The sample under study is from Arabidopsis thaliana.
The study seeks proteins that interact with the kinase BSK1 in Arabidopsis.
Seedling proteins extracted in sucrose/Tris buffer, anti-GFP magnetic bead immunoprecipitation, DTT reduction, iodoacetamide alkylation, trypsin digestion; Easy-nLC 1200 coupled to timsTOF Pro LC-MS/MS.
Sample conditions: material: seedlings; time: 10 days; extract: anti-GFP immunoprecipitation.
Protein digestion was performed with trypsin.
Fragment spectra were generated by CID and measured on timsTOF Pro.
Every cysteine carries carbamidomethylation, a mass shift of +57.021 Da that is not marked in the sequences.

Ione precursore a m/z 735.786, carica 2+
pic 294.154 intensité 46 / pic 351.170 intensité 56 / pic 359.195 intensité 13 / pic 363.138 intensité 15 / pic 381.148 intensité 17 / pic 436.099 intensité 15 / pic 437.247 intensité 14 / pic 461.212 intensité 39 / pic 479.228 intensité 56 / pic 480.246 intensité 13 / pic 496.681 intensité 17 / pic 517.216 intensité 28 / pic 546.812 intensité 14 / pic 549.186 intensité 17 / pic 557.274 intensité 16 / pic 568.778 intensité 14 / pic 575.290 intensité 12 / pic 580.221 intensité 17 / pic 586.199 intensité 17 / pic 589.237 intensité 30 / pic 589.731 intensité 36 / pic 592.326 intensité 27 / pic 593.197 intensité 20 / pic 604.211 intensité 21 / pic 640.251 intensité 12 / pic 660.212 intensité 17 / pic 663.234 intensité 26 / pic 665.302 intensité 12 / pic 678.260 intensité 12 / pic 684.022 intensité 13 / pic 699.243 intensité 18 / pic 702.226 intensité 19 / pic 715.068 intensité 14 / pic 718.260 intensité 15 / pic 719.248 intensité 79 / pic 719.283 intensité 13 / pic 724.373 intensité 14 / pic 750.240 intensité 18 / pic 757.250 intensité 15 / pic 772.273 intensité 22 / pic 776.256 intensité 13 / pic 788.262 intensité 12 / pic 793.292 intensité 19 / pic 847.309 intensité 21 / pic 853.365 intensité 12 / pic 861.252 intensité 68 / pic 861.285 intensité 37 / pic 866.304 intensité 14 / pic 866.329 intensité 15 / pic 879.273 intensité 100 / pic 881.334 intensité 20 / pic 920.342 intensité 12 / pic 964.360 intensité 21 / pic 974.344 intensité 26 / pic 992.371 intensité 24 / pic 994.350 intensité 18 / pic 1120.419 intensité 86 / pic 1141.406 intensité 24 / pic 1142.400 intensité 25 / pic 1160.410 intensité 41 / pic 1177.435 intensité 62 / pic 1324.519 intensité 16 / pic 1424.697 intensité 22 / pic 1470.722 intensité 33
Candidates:
1. EAENCDCLQGFQ (confidence 0.99)
Molecular formula: C58H87N17O24S2
Calculated mass: 1469.5551 Da
Cleavages seen: 6 of 11
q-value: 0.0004
Specificity: one end was not made by the enzyme
Order taken from the database: E1-C5, D6-C7
Interpreted peaks:
y3	351.170
int(CDC)	436.099
y4	479.228
int(DCLQ)	517.216
int(CDCL)	549.186
y5-NH3	575.290
b5-H2O	586.199
b5	604.211
b7	879.273
b8-H2O	974.344
b9	1120.419
b10-NH3	1160.410
b10	1177.435
b11	1324.519